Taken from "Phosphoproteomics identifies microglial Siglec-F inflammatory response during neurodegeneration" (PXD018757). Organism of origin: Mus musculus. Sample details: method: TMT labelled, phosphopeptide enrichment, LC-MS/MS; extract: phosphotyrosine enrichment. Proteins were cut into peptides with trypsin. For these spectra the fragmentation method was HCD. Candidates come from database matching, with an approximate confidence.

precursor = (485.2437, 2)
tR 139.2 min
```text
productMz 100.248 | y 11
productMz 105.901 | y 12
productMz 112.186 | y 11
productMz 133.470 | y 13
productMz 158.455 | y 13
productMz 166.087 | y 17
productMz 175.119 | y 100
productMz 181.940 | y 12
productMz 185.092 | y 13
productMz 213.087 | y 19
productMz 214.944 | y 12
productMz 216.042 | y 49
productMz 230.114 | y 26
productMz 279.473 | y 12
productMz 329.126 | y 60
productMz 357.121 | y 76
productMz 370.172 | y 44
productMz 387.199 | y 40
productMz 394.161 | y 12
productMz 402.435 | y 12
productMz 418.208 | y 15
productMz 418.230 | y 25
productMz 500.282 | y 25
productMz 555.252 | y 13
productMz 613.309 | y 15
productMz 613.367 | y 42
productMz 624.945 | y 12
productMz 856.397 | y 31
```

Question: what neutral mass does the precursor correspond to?
968.473 Da = 2 × (m/z − 1.00728).

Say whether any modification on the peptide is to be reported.
Yes. Modification list: phosphorylation on Y2.

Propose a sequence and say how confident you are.
IY(+79.97)LLPDR
Estimated probability: 99%

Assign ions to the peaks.
175.119 y(1)
185.092 int(PD-CO)
213.087 int(PD)
216.042 immonium Y(ph)
329.126 a(2)
357.121 b(2)
370.172 y(3)-NH3
387.199 y(3)
500.282 y(4)
613.367 y(5)
856.397 y(6)